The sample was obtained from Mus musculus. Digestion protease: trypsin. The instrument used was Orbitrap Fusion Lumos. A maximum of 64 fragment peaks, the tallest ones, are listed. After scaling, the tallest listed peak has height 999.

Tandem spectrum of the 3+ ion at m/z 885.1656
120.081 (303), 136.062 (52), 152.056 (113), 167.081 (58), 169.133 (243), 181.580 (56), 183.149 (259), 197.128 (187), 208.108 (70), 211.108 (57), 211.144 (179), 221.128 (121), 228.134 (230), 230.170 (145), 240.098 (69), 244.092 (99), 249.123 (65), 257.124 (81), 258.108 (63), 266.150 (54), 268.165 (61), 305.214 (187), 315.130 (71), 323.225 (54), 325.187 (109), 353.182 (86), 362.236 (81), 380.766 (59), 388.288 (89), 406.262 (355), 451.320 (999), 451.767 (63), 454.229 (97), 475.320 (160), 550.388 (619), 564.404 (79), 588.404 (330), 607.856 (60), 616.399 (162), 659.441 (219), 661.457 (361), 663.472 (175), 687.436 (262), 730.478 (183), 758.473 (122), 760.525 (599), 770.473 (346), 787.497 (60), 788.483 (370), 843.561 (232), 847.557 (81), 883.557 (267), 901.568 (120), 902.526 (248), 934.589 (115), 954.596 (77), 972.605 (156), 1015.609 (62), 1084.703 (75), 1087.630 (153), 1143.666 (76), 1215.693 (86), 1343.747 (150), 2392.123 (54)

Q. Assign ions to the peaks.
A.
451.320: y1
788.483: b5
661.457: y3
406.262: b1
770.473: b5-H2O
588.404: a3
883.557: b6-H2O
687.436: b4
183.149: PL-CO internal
843.561: y5-H3PO4
659.441: a4
305.214: tag ion
730.478: y4-H3PO4
211.144: PL internal
616.399: b3
475.320: a2
972.605: b7
1087.630: b8
1343.747: b10
901.568: b6
244.092: DQ internal
1215.693: b9
257.124: QQ internal
564.404: y2
954.596: b7-H2O
1084.703: y7-H3PO4
315.130: ADQ internal

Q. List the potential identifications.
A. (tmtpro)-TPLATIADQQQLQLS(ph)PLK(tmtpro) - confident, 99%